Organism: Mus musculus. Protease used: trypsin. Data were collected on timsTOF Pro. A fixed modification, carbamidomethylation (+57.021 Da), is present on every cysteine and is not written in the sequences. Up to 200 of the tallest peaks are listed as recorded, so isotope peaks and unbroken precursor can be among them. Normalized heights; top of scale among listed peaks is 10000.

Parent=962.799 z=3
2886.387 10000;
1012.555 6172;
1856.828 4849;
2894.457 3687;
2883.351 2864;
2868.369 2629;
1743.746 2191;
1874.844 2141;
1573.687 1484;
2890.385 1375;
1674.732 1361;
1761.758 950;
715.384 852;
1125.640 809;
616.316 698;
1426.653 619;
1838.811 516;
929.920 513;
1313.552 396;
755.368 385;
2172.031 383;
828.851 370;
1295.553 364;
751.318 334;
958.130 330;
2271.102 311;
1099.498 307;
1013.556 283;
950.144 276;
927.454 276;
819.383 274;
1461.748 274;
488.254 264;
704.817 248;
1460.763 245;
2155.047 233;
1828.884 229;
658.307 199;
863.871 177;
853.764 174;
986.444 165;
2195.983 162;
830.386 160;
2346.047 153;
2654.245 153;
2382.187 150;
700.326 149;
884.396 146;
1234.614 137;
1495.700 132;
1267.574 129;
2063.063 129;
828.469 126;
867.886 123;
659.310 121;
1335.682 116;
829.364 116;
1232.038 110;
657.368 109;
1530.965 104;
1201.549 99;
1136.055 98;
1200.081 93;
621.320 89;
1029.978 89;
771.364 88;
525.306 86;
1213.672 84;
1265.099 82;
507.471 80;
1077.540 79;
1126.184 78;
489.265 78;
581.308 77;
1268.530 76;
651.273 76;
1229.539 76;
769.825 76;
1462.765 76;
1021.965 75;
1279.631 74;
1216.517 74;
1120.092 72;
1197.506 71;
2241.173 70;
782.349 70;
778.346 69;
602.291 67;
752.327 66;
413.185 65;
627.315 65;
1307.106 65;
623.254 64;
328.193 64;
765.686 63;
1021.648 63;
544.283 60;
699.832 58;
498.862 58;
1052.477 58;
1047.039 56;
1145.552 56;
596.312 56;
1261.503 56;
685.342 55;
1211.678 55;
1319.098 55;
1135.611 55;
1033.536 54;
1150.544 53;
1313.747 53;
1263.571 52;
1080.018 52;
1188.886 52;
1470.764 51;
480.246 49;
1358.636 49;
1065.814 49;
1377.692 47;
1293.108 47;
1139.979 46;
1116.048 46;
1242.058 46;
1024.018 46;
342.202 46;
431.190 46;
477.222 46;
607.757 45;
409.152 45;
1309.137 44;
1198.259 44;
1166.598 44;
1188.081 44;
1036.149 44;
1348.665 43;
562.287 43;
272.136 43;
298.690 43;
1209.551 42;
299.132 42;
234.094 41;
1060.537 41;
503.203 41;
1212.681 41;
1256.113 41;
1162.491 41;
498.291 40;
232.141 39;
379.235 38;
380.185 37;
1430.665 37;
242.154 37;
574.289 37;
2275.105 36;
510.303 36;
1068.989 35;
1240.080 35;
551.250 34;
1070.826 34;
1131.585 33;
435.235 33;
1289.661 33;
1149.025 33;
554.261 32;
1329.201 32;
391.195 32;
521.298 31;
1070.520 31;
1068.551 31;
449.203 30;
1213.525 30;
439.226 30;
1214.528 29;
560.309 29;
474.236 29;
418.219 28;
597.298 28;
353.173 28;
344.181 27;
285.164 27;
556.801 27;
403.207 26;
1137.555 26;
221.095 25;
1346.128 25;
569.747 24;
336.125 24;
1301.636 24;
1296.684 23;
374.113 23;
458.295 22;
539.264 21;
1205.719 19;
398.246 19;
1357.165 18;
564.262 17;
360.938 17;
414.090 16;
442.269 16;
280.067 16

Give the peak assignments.
  232.141 y2 +GR
  488.254 y4 +QQ
  616.316 y5 +Q
  715.384 y6 +V
  828.469 y7 +L
  1012.555 y9 +PS
  1125.640 y10 +L
  657.368 y12^2 +TS
  1460.763 y13 +M[Oxidation]
  1068.551 y19^2
  272.136 b2 +RD
  503.203 b4 +AC
  751.318 b6 +FT
  1313.552 b11
  1426.653 b12 +L
  1573.687 b13 +M[Oxidation]
  1674.732 b14 +T
  1761.758 b15 +S
  1874.844 b16 +L
  986.444 b17^2 +P
  1029.978 b18^2 +S
  2172.031 b19 +L
  2271.102 b20 +V
  1136.055 b20^2
  1200.081 b21^2 +Q
  1296.684 y12-NH3
  1295.553 b11-H2O
  704.817 b12-H2O^2
  778.346 b13-H2O^2
  828.851 b14-H2O^2
  829.364 b14-NH3^2
  1743.746 b15-H2O
  1856.828 b16-H2O
  2886.387 precursor
  336.125 int M[Oxidation]TS
  409.152 int CFT
  525.306 int PSLVQ
  752.327 b6 iso1
  1013.556 y9 iso1

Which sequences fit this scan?
RDACFTSLM[Oxidation]NTLM[Oxidation]TSLPSLVQQQGR
Reliability: 99%
Other contenders: none

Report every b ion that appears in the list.
b2, b4, b6, b11, b12, b13, b14, b15, b16, b17, b18, b19, b20 and b21.

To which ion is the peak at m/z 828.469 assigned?
m/z 828.469 is y7: the last 7 residues (LVQQQGR), charge 1+.

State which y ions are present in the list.
y2, y4, y5, y6, y7, y9, y10, y12, y13 and y19.

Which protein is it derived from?
Neurochondrin (Ncdn, Q9Z0E0), residues 538 to 562.